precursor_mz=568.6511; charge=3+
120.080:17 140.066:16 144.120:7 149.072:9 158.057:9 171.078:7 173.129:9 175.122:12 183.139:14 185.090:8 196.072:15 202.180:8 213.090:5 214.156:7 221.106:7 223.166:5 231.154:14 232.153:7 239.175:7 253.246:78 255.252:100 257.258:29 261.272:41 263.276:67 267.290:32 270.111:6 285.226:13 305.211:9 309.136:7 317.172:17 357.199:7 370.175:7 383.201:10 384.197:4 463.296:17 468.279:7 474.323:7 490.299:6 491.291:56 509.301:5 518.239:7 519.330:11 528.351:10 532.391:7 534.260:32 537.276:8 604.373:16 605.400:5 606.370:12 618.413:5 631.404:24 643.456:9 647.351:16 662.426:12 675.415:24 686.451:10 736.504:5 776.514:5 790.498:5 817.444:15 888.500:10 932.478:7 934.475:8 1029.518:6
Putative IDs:
1) (tmtpro)-WLAPDGLIFPDR 0.99
Mods: a TMTpro tag on the N-terminus
Chemical formula: C75[13C]7H123N17[15N]2O20
Theoretical neutral mass: 1702.9367 Da
Precursor error: -3.1 ppm
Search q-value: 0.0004
From protein: type I protein arginine methyltransferase (Prmt1, A0A8C2MIT8)
Protein positions: 184-195
Organism: Cricetulus griseus
Observed mass: 1702.931 Da
Order not shown by the fragments: G6-L7, F9-D11
Peak identities: b1 (491.291) | y4 (534.260) | b3 (675.415) | imm F (120.080) | a1 (463.296) | b2 (604.373) | y5 (647.351) | y7 (817.444) | y1 (175.122) | intact tag (305.211) | y8 (932.478) | y3-NH3 (370.175) | y9 (1029.518)

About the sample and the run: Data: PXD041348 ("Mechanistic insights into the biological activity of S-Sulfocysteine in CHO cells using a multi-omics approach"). The sample under study is from Cricetulus griseus. Experimental condition: run type: fraction series; strain: CHO-K1 GS; material: cells; extract: tryptic peptides, high pH reversed-phase fraction; fraction: fraction 3. The proteins underwent trypsin digestion. What were the spectra measured on? timsTOF Pro.